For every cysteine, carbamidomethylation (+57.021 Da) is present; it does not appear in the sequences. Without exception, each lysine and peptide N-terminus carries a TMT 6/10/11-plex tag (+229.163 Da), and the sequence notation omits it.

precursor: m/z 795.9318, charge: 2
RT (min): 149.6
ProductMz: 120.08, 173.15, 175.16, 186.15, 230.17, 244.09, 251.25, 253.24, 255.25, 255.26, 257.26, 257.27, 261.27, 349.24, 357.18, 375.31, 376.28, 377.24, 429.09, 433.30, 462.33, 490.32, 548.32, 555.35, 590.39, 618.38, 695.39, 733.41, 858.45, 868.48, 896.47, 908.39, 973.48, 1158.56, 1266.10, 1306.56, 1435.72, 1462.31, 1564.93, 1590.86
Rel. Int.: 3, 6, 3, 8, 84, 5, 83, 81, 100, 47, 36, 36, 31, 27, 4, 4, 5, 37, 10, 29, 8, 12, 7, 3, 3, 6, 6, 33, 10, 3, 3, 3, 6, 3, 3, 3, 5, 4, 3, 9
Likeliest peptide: FLQDYFDGK [firm, 99%]
Share of listed intensity explained: 38% | Bond coverage: 8 of 8 | Precursor neutral mass: 1589.849 Da | Order not fixed by the main ion series: none
What each peak is:
230.17,tag ion
377.24,b1
733.41,b4
433.30,y2
349.24,a1
490.32,b2
858.45,y5
1590.86,parent
462.33,a2
548.32,y3
618.38,b3
695.39,y4
973.48,y6
376.28,y1
357.18,int. LQD
590.39,a3
1158.56,b7
868.48,a5
120.08,imm. F
896.47,b5

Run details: The sample was prepared from Cyprinodon variegatus. Sample details: run type: fraction series; material: liver; sex: male; TMT mix: 5 ethinyl estradiol 100 ng/L pools and 5 solvent control (DMSO) pools; time: 7 days exposure. Digest: trypsin. Instrument of acquisition: LTQ Orbitrap Elite.